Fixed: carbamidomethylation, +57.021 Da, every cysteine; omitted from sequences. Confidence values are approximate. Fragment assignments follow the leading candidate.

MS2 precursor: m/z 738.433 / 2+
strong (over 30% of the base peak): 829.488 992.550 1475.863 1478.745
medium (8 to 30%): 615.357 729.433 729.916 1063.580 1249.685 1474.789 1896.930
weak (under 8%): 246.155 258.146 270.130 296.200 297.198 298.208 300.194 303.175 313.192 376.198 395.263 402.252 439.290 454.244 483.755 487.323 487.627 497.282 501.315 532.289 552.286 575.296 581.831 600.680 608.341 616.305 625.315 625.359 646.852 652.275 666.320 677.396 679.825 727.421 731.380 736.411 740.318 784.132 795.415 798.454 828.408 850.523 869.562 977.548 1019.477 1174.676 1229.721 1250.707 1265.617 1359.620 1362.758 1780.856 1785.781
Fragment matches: 1475.863 -> prec; 992.550 -> y8; 829.488 -> y7; 1063.580 -> y9; 615.357 -> y6; 729.916 -> prec-NH3^2; 729.433 -> prec-H2O^2; 1249.685 -> y11; 395.263 -> b4-H2O; 501.315 -> y5; 581.831 -> y10^2; 246.155 -> y2; 402.252 -> y4; 258.146 -> int. SVA; 625.359 -> y11^2; 532.289 -> y9^2; 1362.758 -> y12; 303.175 -> y3; 296.200 -> b3-H2O
Peptide call: LLSVAYK[hydroxyisobutyryl]NVVGAR - 90%
Calculated mass: 1474.8508 Da | Share of listed intensity explained: 55% | Bond coverage: 11 of 12 | Precursor neutral mass: 1474.851 Da | Specificity: one end was not made by the enzyme

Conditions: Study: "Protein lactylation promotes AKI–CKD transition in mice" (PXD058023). Sample species: Mus musculus. The sample: material: kidney. Protease for the digest: trypsin. Note that the instrument was timsTOF Pro. Peaks come from MaxQuant's processed lists, in which most multiply charged fragments are given as 1+.